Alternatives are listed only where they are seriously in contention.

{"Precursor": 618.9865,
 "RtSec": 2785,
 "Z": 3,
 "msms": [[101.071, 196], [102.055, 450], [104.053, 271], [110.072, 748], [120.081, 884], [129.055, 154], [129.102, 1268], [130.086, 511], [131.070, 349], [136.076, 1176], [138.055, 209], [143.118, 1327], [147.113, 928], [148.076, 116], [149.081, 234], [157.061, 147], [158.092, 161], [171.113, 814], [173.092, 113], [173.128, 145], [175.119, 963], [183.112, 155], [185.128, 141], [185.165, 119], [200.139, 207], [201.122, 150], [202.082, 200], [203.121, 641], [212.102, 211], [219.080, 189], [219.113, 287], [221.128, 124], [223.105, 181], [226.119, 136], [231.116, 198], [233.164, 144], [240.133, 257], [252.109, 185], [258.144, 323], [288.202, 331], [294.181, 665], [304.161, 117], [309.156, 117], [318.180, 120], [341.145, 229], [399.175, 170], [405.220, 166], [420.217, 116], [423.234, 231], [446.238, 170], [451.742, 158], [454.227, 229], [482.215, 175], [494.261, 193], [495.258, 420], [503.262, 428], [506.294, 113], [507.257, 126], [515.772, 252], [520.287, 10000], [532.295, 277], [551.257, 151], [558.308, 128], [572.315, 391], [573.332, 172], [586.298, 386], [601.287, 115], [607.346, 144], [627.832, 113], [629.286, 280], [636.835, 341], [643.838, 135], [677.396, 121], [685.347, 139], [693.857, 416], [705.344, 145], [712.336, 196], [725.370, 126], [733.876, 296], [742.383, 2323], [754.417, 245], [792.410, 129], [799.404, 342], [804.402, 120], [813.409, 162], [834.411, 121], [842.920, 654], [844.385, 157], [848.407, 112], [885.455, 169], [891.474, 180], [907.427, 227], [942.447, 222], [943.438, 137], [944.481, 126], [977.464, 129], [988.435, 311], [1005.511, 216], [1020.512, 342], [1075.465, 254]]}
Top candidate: GLSNPNELQAAIDSNRR (near certain)
Chemical formula: C75H127N27O28; Share of listed intensity explained: 27%; Bond coverage: 10 of 16; Order not shown by the fragments: G1-L2, A10-D13, S14-R16
Labelled peaks: 101.071 -> Imm-Q; 102.055 -> Imm-E; 143.118 -> a2; 158.092 -> y1-NH3; 171.113 -> b2; 175.119 -> y1; 240.133 -> b3-H2O; 258.144 -> b3; 341.145 -> internal PNE; 451.742 -> y8^2; 454.227 -> internal PNEL; 507.257 -> y9-NH3^2; 515.772 -> y9^2; 532.295 -> y4; 572.315 -> y10^2; 627.832 -> y11-H2O^2; 636.835 -> y11^2; 685.347 -> y12-NH3^2; 693.857 -> y12^2; 733.876 -> y13-NH3^2; 742.383 -> y13^2; 799.404 -> y14^2; 834.411 -> y15-NH3^2; 842.920 -> y15^2; 885.455 -> y8-NH3

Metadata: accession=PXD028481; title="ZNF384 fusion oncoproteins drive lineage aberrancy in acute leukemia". The specimen is from Homo sapiens. Peptides were produced with trypsin as the protease. Peptides were fragmented with HCD and the spectra were recorded on Q Exactive.